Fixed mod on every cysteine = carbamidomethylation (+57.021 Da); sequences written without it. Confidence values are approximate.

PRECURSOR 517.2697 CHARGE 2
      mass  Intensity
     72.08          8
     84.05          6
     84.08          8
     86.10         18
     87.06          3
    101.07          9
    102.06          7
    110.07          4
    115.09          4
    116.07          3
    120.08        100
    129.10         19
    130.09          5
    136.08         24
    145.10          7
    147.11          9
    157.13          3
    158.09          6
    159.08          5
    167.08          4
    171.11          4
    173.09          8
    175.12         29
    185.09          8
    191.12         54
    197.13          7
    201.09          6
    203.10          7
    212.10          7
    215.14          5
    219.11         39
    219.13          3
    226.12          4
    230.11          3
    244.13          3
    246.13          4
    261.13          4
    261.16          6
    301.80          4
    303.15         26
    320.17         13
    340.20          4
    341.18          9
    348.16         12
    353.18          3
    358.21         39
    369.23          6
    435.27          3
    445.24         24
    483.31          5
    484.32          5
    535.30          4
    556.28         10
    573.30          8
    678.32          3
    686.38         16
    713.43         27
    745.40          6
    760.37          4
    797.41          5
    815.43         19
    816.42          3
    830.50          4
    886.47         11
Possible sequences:
1. FAELQSPNK | 0.99
Elemental formula: C46H72N12O15
Monoisotopic mass: 1032.5240 Da
Precursor mass error: +0.8 ppm
Intensity explained: 65%
Source protein: Cytosolic non-specific dipeptidase (Cndp2, Q9D1A2)
Residues: 365-373
Species: Mus musculus
Stretches of unproven order: none
Fragment matches: y1 at 147.11 | y2 at 261.16 | y3 at 358.21 | y4 at 445.24 | y5 at 573.30 | y6 at 686.38 | y7 at 815.43 | y8 at 886.47 | b2 at 219.11 | b3 at 348.16 | y1-H2O at 129.10 | y1-NH3 at 130.09 | y2-NH3 at 244.13 | y3-H2O at 340.20 | y3-NH3 at 341.18 | y5-NH3 at 556.28 | y7-H2O at 797.41 | a2 at 191.12 | SP-H2O internal at 167.08 | AE-CO internal at 173.09 | SP internal at 185.09 | AE internal at 201.09 | PN internal at 212.10 | imm E-H2O at 84.05 | imm K-NH3 at 84.08 | imm L/I at 86.10 | imm N at 87.06 | imm Q at 101.07 | imm E at 102.06 | imm F at 120.08

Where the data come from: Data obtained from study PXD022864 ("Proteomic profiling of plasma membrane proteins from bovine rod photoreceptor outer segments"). Organisms in this study: Bos taurus and Mus musculus. Sample conditions: material: retina serial section; section number: 5. The proteins were cleaved with trypsin. Spectra were acquired by HCD fragmentation; the instrument was Q Exactive HF.